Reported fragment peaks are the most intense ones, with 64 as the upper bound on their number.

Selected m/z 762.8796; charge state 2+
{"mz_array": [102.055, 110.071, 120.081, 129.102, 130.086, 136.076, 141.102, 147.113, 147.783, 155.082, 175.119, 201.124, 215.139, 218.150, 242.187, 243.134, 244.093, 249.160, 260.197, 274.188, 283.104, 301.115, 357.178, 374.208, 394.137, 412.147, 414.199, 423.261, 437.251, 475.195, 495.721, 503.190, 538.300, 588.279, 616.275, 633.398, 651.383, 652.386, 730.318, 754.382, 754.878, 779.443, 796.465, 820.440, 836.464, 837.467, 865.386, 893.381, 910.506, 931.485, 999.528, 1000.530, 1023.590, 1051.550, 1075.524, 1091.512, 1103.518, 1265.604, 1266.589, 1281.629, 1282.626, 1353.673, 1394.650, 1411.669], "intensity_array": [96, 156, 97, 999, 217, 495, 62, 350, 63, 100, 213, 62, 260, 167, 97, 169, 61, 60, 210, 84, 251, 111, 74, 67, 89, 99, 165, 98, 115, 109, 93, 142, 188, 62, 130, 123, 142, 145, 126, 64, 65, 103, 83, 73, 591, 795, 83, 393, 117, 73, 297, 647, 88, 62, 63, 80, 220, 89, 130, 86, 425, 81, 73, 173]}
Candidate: unidentified

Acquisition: Taxon: Borreliella burgdorferi. The sample: run type: fraction series; strain: B31-5A4; extract: total proteome, high pH reversed-phase fractionation; fraction: fraction 12.